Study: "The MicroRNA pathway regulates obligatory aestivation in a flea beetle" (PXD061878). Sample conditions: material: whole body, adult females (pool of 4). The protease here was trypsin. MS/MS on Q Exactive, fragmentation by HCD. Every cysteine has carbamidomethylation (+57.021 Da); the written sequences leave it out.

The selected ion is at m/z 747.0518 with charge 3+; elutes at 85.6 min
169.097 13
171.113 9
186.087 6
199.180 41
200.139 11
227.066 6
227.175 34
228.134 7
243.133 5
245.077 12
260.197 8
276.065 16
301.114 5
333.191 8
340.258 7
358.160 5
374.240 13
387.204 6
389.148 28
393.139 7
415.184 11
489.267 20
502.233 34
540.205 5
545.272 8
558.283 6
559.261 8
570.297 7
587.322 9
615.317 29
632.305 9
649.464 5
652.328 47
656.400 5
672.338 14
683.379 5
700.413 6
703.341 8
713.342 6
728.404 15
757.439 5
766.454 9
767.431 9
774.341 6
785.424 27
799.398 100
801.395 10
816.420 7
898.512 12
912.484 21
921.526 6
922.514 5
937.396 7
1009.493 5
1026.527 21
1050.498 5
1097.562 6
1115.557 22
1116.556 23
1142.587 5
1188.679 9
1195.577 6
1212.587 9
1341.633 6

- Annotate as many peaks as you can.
  260.20  y2
374.24  y3
489.27  y4
652.33  y5
799.40  y6
912.48  y7
1026.53  y8
1097.56  y9
1212.59  y10
1341.63  y11
227.18  b2
387.20  b3
502.23  b4
615.32  b5
728.40  b6
785.42  b7
898.51  b8
1142.59  b10
1009.49  y8-NH3
199.18  a2
587.32  a5
171.11  int LG
186.09  int AN
200.14  int NI-CO
227.07  int ED-H2O
228.13  int NI
243.13  int LE
245.08  int ED
276.07  int CD
301.11  int DAN
358.16  int LED
389.15  int ICD
393.14  int YDN
415.18  int GLED
540.21  int FYDN

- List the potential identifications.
  LICDLLGLEDANIFYDNLK
Confidence: 0.99